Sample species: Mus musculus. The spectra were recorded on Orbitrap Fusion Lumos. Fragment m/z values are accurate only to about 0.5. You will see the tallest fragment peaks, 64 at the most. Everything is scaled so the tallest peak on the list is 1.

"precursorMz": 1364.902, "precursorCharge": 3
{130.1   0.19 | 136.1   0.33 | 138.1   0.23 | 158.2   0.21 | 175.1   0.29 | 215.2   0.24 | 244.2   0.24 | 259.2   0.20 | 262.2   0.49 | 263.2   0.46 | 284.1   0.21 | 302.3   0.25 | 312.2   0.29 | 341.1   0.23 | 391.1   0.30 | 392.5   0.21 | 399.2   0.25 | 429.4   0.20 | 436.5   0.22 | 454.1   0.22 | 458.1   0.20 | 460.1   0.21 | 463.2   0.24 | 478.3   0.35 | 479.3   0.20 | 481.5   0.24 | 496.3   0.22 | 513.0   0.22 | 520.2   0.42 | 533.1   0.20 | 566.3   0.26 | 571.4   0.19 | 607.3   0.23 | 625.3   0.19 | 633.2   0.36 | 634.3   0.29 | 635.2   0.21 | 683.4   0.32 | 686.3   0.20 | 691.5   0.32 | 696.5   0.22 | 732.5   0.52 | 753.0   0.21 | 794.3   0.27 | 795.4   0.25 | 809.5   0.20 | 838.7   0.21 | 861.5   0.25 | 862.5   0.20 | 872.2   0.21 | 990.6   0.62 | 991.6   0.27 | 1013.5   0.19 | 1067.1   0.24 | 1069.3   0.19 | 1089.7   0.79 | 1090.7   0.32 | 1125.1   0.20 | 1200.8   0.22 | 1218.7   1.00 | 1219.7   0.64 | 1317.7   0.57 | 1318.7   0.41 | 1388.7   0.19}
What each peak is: none
Putative peptide: none found